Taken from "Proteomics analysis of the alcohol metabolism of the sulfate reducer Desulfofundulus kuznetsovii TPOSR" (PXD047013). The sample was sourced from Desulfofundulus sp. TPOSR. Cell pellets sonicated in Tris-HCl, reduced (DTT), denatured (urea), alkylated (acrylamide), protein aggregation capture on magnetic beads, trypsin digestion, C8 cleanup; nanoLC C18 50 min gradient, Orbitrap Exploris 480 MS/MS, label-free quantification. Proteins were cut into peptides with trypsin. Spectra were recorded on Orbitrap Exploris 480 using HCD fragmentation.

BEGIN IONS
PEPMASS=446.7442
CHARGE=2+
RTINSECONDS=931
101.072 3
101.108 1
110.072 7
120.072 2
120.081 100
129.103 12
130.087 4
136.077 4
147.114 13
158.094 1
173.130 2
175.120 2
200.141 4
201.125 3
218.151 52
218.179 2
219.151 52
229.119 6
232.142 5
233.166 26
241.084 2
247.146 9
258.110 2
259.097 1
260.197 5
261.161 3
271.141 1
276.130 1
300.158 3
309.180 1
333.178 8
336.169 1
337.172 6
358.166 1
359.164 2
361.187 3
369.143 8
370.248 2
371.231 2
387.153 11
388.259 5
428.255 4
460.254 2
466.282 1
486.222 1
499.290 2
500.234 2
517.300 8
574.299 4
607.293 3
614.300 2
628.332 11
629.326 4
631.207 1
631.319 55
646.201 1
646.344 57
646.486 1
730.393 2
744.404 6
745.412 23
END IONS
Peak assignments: 147.114: y1+ +K, 260.197: y2+ +L, 388.259: y3+ +Q, 517.300: y4+ +E, 646.344: y5+ +E, 745.412: y6+ +V, 247.146: b2+ +FV, 129.103: y1-H2O+, 130.087: y1-NH3+, 370.248: y3-H2O+, 371.231: y3-NH3+, 499.290: y4-H2O+, 628.332: y5-H2O+, 219.151: a2+, 201.125: int(VE-CO), 229.119: int(VE), 258.110: int(EQ), 358.166: int(VEE), 369.143: int(EEQ-H2O), 387.153: int(EEQ), 486.222: int(VEEQ), 500.234: int(EEQL), 101.072: Q immonium, 101.108: K immonium, 120.081: F immonium
Top candidate: FVEEQLK (0.99)
Molecular formula: C41H65N9O13; Share of listed intensity explained: 60%; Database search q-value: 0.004; Protein match: Cobalamin-binding protein (GFC01_15175, A0A6N7IU40); Location: 139-145; Measured neutral mass: 891.474 Da; Order taken from the database: none